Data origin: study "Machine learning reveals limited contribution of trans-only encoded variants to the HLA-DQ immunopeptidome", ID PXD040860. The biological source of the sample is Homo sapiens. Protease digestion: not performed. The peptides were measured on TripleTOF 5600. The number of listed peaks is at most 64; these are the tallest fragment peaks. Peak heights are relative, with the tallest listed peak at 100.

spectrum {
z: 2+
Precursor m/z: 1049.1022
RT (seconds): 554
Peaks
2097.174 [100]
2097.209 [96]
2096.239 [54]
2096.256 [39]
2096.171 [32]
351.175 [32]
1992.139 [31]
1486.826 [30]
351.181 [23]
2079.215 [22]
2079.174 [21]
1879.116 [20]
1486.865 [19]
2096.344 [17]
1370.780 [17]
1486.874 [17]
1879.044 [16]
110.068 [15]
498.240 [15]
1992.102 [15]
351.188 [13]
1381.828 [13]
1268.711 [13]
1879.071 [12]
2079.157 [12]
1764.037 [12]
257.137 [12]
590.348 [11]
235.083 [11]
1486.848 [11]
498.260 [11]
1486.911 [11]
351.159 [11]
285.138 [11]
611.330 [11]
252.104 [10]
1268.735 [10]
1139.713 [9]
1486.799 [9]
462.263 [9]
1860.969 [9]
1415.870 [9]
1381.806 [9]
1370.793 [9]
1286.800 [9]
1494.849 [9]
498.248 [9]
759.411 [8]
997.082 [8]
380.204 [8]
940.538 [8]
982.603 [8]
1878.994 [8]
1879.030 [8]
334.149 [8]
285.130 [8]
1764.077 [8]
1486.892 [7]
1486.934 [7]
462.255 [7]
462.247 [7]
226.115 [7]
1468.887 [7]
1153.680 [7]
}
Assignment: VNHFIAEFKRKHKKDIS (confident)
Molecular formula: C96H153N29O24; Precursor error: +12.2 ppm; Share of listed intensity explained: 27%; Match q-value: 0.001; Order not shown by the fragments: V1-H3, A6-E7, K9-K11
Fragment matches:
- b3, 351.175
- y4, 462.255
- b4, 498.248
- y5, 590.348
- b5, 611.330
- y9, 1139.713
- y10-H2O, 1268.735
- y10, 1286.800
- b11, 1370.780
- y12, 1486.848
- b14, 1764.037
- b15, 1879.044
- b16, 1992.139
- p, 2097.174